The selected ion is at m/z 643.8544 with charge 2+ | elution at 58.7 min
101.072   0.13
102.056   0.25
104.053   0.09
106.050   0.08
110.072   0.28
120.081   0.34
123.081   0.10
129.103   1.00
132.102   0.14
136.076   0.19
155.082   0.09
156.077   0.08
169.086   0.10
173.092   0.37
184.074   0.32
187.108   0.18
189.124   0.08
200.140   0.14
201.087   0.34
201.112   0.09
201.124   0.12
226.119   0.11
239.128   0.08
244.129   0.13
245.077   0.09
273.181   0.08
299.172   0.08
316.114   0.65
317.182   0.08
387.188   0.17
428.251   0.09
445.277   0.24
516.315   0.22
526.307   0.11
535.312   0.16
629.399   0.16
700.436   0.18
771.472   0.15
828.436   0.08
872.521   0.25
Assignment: AEDVTAALAKQGL [99%]
Error: +5.0 ppm; Observed mass: 1285.694 Da
Assignments:
| m/z | ion |
|---|---|
| 101.072 | Q immonium |
| 102.056 | E immonium |
| 132.102 | y1 |
| 173.092 | a2 |
| 189.124 | y2 |
| 201.087 | b2 |
| 226.119 | internal TAA-H2O |
| 244.129 | internal TAA |
| 299.172 | y3-H2O |
| 316.114 | b3 |
| 317.182 | y3 |
| 387.188 | internal DVTA |
| 428.251 | y4-NH3 |
| 445.277 | y4 |
| 516.315 | y5 |
| 629.399 | y6 |
| 700.436 | y7 |
| 771.472 | y8 |
| 872.521 | y9 |

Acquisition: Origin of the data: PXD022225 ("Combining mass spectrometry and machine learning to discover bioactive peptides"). The sample was obtained from Mus musculus. Heat-stabilized tissue extracted with 0.5% acetic acid or 6 M urea, 10 kDa MWCO filtration, C8 StageTips, no reduction/alkylation; nano-LC C18 160 min gradient on Q Exactive/QE HF, top6 HCD DDA. Experimental condition: material: brain; strain: C57BL/KS; genotype: Lepr db/+; health: lean control; time: age 15 weeks. No enzymatic digestion preceded the measurement of these peptides. Ions fragmented via HCD.